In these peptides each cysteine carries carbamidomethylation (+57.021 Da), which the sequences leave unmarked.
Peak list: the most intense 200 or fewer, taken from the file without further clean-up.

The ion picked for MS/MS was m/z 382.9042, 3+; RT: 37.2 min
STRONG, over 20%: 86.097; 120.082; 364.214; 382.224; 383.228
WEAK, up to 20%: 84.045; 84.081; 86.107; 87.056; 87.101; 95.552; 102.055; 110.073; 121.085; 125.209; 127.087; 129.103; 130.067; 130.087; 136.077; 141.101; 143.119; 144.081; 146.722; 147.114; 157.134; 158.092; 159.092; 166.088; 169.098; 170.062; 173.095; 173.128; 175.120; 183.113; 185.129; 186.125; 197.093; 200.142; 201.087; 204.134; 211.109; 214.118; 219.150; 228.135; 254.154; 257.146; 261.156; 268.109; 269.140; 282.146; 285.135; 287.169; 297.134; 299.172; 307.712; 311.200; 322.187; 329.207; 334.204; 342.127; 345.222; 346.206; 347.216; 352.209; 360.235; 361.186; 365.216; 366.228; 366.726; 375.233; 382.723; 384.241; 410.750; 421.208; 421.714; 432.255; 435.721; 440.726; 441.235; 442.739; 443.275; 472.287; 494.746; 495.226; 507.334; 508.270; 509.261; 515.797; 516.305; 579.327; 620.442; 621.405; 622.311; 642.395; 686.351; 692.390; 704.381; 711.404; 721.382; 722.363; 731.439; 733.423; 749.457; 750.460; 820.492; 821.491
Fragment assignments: 84.05 imm(E-H2O), 84.08 imm(K-NH3), 86.10 imm(L/I), 87.06 imm(N), 87.10 imm(L/I) M+1, 102.06 imm(E), 120.08 imm(F), 121.09 imm(F) M+1, 129.10 y1-H2O, 130.09 y1-NH3, 147.11 y1, 186.13 a2, 197.09 b2-NH3, 204.13 y2, 214.12 b2, 299.17 int NLA, 366.23 y6-H2O++, 366.73 y6-H2O++ M+1, 375.23 y6++, 410.75 y7++, 472.29 b8++, 507.33 y4, 515.80 y9-NH3++, 731.44 y6-H2O, 749.46 y6, 750.46 y6 M+1, 820.49 y7, 821.49 y7 M+1
Call: VNLAELFK(me2)GK (0.90)
Modified residues: dimethylation on K8 | Elemental formula: C54H91N13O14 | Theoretical neutral mass: 1145.6808 Da | Error: +8.6 ppm | Matched intensity: 29% | Bonds covered: 6 of 9 | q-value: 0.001 | From protein: Peroxiredoxin-5, mitochondrial (PRDX5, P30044) | Position in protein: 76-85 | Protein's organism: Homo sapiens | Stretches of unproven order: V1-N2, E5-L6, F7-K8

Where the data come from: Sample origin: Homo sapiens. Experimental condition: material: kidney biopsy, formalin-fixed paraffin-embedded; clinical group: focal segmental glomerulosclerosis (children). The sample was digested using trypsin. The fragmentation method was HCD, and the measurements were made on Q Exactive HF.